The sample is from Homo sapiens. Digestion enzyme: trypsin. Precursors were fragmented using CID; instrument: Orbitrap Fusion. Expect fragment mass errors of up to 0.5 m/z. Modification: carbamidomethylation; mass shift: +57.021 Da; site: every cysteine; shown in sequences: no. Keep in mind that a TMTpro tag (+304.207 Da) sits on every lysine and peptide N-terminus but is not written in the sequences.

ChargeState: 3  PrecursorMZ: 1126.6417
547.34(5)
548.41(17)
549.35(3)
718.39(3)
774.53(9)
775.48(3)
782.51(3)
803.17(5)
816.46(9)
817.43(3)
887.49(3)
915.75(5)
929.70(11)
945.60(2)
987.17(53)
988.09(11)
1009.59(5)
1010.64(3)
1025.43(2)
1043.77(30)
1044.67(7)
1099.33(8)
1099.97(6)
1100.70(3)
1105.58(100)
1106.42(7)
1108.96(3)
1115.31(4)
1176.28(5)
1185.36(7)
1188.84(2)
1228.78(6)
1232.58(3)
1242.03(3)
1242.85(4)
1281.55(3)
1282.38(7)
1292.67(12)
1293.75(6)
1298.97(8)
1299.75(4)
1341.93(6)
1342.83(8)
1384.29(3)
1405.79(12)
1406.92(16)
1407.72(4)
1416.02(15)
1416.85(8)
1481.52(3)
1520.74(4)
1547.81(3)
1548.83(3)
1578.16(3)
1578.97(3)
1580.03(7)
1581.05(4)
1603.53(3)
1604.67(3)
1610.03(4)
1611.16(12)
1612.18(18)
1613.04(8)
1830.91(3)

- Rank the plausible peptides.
  LEGPDVSLKGPGVDLPSVNLSM(ox)PK (confidence 0.99)

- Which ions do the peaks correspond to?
  547.34  b(2)
548.41  y(2)
549.35  y(2)+i
774.53  b(9)^2
782.51  y(4)
803.17  b(10)^2
816.46  b(5)
817.43  b(5)+i
929.70  b(13)^2
987.17  b(14)^2
1009.59  y(6)
1010.64  y(6)+i
1043.77  b(15)^2
1185.36  b(18)^2
1188.84  y(17)^2
1292.67  y(9)
1293.75  y(9)+i
1298.97  b(20)^2
1405.79  y(10)
1406.92  b(22)-H2O^2
1416.02  b(22)^2
1520.74  y(11)
1547.81  b(9)
1548.83  b(9)+i
1830.91  y(15)

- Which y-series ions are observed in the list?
  y2, y4, y6, y9, y10, y11, y15 and y17.

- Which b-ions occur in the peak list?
  b2, b5, b9, b10, b13, b14, b15, b18, b20 and b22.